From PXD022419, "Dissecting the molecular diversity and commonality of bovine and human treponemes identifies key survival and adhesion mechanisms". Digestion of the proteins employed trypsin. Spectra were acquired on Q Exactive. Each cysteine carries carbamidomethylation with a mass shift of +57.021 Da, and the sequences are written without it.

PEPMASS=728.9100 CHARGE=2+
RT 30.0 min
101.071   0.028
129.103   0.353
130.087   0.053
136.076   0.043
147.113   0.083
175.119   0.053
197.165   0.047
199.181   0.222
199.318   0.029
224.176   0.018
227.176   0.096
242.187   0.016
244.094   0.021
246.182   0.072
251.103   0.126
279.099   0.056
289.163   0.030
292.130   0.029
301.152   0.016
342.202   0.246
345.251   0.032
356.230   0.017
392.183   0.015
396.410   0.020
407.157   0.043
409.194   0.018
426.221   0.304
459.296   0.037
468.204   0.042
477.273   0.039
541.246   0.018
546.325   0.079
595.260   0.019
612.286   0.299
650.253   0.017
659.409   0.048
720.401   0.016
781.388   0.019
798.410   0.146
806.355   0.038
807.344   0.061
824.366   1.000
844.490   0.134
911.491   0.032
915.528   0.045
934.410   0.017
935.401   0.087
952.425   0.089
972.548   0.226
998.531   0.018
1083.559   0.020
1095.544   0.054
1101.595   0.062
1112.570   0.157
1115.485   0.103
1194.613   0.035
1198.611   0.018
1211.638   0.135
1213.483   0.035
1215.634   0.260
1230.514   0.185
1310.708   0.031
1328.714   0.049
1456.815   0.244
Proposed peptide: KINEGAGQISNVVK (prob. 99%)
Modifications: none; Elemental formula: C62H109N19O21; Theoretical neutral mass: 1455.8045 Da; Precursor mass error: +0.6 ppm; Intensity explained: 42%; Bonds covered: 12 of 13; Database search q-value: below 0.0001; Protein: Methyl-accepting chemotaxis protein (FUT82_16140, A0A0B7GWI5); Position in protein: 577-590
Assignments:
101.071   0.028 "Imm-Q"
129.103   0.353 "y1-18"
130.087   0.053 "y1-17"
136.076   0.043 "unknown"
147.113   0.083 "y1"
175.119   0.053 "unknown"
197.165   0.047 "unknown"
199.181   0.222 "unknown"
199.318   0.029 "unknown"
224.176   0.018 "b2-18"
227.176   0.096 "unknown"
242.187   0.016 "b2"
244.094   0.021 "unknown"
246.182   0.072 "y2"
251.103   0.126 "unknown"
279.099   0.056 "unknown"
289.163   0.030 "unknown"
292.130   0.029 "unknown"
301.152   0.016 "internal-SNV"
342.202   0.246 "unknown"
345.251   0.032 "y3"
356.230   0.017 "b3"
392.183   0.015 "unknown"
396.410   0.020 "unknown"
407.157   0.043 "unknown"
409.194   0.018 "unknown"
426.221   0.304 "unknown"
459.296   0.037 "y4"
468.204   0.042 "unknown"
477.273   0.039 "unknown"
541.246   0.018 "unknown"
546.325   0.079 "y5"
595.260   0.019 "unknown"
612.286   0.299 "unknown"
650.253   0.017 "unknown"
659.409   0.048 "y6"
720.401   0.016 "precursor-17^2+"
781.388   0.019 "b8-17"
798.410   0.146 "b8"
806.355   0.038 "unknown"
807.344   0.061 "unknown"
824.366   1.000 "unknown"
844.490   0.134 "y8"
911.491   0.032 "b9"
915.528   0.045 "y9"
934.410   0.017 "unknown"
935.401   0.087 "unknown"
952.425   0.089 "unknown"
972.548   0.226 "y10"
998.531   0.018 "b10"
1083.559   0.020 "unknown"
1095.544   0.054 "b11-17"
1101.595   0.062 "y11"
1112.570   0.157 "b11"
1115.485   0.103 "unknown"
1194.613   0.035 "b12-17"
1198.611   0.018 "y12-17"
1211.638   0.135 "b12"
1213.483   0.035 "unknown"
1215.634   0.260 "y12"
1230.514   0.185 "unknown"
1310.708   0.031 "b13"
1328.714   0.049 "y13"
1456.815   0.244 "precursor"
Likely co-fragmented peptide: LIDYQPDADHNR, charge 2, m/z 728.85; its peaks: y1 175.119, b2 227.176, y2 289.163, b3 342.202, y3 426.221, y4 541.246, y5 612.286, y7 824.366, y8 952.425, y9 1115.485, y10 1230.514